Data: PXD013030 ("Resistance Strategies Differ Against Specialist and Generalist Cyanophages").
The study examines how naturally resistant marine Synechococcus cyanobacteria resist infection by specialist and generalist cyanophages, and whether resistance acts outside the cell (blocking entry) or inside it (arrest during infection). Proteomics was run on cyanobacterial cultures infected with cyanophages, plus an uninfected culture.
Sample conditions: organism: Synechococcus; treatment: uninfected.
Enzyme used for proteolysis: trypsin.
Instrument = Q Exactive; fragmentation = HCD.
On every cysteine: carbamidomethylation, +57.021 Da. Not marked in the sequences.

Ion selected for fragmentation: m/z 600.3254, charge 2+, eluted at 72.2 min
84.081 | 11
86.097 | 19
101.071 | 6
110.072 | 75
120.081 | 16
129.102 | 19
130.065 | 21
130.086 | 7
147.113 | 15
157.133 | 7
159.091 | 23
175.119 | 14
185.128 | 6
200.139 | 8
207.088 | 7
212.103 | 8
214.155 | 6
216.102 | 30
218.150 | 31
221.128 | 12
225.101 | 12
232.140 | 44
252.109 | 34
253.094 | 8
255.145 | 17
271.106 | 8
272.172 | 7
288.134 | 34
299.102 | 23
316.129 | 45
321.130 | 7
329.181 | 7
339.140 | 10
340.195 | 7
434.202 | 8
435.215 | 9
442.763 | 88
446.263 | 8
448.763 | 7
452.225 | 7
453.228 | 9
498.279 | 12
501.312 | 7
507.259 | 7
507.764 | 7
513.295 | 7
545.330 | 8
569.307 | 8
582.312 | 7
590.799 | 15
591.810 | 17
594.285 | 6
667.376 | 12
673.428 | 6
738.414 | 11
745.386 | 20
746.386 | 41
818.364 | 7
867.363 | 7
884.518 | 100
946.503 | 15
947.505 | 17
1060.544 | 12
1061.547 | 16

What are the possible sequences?
WEPNKVVEAK
Match confidence: confident, 99%

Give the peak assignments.
ion	m/z
y8	884.518
y8(2+)	442.763
b2	316.129
a2	288.134
y2	218.150
imm(W)	159.091
y1-H2O	129.102
precursor-NH3(2+)	591.810
y1	147.113
y9-H2O(2+)	498.279
int(PNKVVE)	667.376
imm(K-NH3)	84.081
y4	446.263
y2-H2O	200.139
y5	545.330
y3-H2O	329.181
int(PNK)	340.195
y1-NH3	130.086
y6	673.428